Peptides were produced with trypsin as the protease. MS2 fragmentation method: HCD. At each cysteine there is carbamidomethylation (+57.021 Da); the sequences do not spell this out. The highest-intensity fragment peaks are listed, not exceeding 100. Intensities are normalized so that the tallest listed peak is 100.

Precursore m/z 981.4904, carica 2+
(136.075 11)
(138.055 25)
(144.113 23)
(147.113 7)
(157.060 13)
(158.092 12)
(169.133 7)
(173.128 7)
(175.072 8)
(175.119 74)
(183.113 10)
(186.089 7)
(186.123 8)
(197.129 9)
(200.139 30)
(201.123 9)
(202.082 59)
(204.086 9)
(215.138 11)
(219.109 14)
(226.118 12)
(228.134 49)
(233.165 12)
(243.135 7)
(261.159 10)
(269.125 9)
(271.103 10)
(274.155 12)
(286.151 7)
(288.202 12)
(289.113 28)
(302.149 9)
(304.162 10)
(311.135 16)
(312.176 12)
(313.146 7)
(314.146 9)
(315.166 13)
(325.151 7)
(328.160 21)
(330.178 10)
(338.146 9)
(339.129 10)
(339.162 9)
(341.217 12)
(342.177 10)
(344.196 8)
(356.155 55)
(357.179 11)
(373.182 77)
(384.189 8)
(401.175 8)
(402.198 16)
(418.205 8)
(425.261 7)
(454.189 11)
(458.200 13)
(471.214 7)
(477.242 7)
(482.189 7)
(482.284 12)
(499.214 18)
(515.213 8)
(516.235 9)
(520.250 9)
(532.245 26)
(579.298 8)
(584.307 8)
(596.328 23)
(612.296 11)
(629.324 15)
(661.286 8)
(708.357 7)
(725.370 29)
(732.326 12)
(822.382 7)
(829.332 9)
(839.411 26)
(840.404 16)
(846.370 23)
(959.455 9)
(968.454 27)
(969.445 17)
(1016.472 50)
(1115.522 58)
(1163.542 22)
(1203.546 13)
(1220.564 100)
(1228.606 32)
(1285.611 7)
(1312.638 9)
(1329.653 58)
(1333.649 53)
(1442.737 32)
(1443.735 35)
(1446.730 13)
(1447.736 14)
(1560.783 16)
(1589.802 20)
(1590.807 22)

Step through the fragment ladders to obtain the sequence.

The precursor m/z of 981.4904 at charge 2+ translates to a neutral mass of 1960.966 Da.

y ladder, starting at 19.018 for water plus a proton, read from the C-terminus:
y1 175.119: +156.101 = R
y2 304.162: +129.043 = E
y3 418.205: +114.043 = N
y4 532.245: +114.040 = N
y5 661.286: +129.041 = E
y6 732.326: +71.040 = A
y7 846.370: +114.044 = N
y8 959.455: +113.085 = L/I
y9 1016.472: +57.017 = G
y10 1163.542: +147.070 = F
y11 1220.564: +57.022 = G
y12 1333.649: +113.085 = L/I
y13 1446.730: +113.081 = L/I
y14 1560.783: +114.053 = N
From the last y ion to the whole peptide (MH+): 401.19 = an open gap

b ions: N-terminus first, starting mass one proton (1.007):
b2 175.072: +174.065 = a mass that would fit S + S
b3 289.113: +114.041 = N
b4 402.198: +113.085 = L/I
b5 516.235: +114.037 = N
b6 629.324: +113.089 = L/I

So far the sequence reads [gap 174.065]NLNLLGFGLNAENNER, with masses in place of the unread parts. Leu and Ile weigh the same, so both are written L.

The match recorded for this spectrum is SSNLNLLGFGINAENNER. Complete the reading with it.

174.065 = SS (calculated 174.064)
Its calculated mass is 1960.960 Da, and the precursor gives 1960.966.

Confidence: near certain
Ion assignments: 175.12 (y1); 304.16 (y2); 418.21 (y3); 532.25 (y4); 661.29 (y5); 732.33 (y6); 846.37 (y7); 959.46 (y8); 1016.47 (y9); 1163.54 (y10); 1220.56 (y11); 1333.65 (y12); 1446.73 (y13); 1560.78 (y14); 175.07 (b2); 289.11 (b3); 402.20 (b4); 516.24 (b5); 629.32 (b6); 158.09 (y1-NH3); 286.15 (y2-H2O); 401.18 (y3-NH3); 829.33 (y7-NH3); 1203.55 (y11-NH3); 157.06 (b2-H2O); 271.10 (b3-H2O); 384.19 (b4-H2O); 499.21 (b5-NH3); 612.30 (b6-NH3); 315.17 (internal SNL); 341.22 (internal LNL); 342.18 (internal NLN); 1447.74 (y13 13C)